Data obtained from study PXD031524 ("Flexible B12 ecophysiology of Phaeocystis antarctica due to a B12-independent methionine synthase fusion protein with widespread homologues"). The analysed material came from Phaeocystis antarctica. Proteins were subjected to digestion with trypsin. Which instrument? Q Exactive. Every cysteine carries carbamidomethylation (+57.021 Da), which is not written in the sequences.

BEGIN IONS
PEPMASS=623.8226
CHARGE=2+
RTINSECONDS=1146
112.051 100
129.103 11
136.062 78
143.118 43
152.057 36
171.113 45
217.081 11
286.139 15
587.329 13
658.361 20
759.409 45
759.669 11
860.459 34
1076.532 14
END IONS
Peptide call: VADTTTANAQVR
Estimated probability: 99%
Modified residues: none; Calculated mass: 1245.6313 Da; Error: -0.5 ppm; Matched intensity: 50%; Bonds covered: 6 of 11; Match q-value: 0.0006; Protein: CobN/magnesium chelatase domain-containing protein (PANT1444_LOCUS16358, A0A7S0F2E2); Protein positions: 569-580; Cleavage: one end was not made by the enzyme; Order not fixed by the main ion series: V1-A2, N8-R12
Labelled peaks:
143.118: a2
171.113: b2
217.081: DT internal
286.139: b3
587.329: y5
658.361: y6
759.409: y7
860.459: y8
1076.532: y10